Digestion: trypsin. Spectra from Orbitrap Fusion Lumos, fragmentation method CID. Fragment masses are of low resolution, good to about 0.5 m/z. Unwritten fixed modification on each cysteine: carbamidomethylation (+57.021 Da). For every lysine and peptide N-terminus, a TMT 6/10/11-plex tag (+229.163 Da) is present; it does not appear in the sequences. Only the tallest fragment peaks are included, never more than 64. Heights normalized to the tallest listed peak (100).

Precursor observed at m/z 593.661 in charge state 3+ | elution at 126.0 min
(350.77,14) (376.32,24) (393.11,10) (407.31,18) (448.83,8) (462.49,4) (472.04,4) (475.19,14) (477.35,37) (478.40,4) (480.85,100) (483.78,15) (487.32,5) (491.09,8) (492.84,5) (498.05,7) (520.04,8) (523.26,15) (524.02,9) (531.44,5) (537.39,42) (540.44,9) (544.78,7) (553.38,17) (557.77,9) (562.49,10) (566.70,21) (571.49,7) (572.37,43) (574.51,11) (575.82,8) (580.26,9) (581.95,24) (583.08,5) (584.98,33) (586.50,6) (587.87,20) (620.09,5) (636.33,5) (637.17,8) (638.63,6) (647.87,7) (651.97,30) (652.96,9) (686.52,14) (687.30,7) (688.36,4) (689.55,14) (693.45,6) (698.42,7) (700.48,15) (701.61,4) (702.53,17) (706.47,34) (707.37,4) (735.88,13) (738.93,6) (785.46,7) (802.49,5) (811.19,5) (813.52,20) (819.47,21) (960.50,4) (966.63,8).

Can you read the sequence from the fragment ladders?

The 3+ precursor ion, m/z 593.661, has neutral mass 1777.961 Da.

The y-ion series, read from the C-terminus, with a start of 19.018 (water plus a proton):
y1 376.32: +357.30 = K(+229.16)
y2 477.35: +101.03 = T
y4 706.47: +229.12 = a gap consistent with D + N, or Q + T
y5 819.47: +113.00 = L/I
y6 966.63: +147.16 = tentatively F, or M(+15.99)
Remaining mass between the last y ion and MH+: 812.34 = unidentified residues

b-ion series, N-terminus onward, starting at 1.007 (a proton):
b2 553.38: +552.37 = a gap consistent with C(+57.02) + Y, or H + W, after taking off the terminal +229.16
b3 700.48: +147.10 = F
b4 813.52: +113.04 = L/I
b5 960.50: +146.98 = tentatively F, or M(+15.99)

Reading, N- to C-terminus: [552.37 Da]FL[146.98 Da]L[229.12 Da]TK (unresolved stretches are given as masses). I and L are not distinguished.

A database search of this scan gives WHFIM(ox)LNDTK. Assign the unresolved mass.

- (tmt)-WH: calculated 552.301, observed 552.37
- M(ox): calculated 147.035, observed 146.98
- ND: calculated 229.070, observed 229.12
Peptide mass: 1777.959 Da (calculated).

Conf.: 99%
Fragment assignments:
mz,ion
376.32,y(1)
477.35,y(2)
706.47,y(4)
819.47,y(5)
966.63,y(6)
483.78,y(6)^2
540.44,y(7)^2
553.38,b(2)
700.48,b(3)
350.77,b(3)^2
813.52,b(4)
407.31,b(4)^2
960.50,b(5)
480.85,b(5)^2
537.39,b(6)^2
651.97,b(8)^2
702.53,b(9)^2
802.49,y(5)-17
587.87,prec-18^3
478.40,y(2) 13C
701.61,b(3) 13C
707.37,y(4) 13C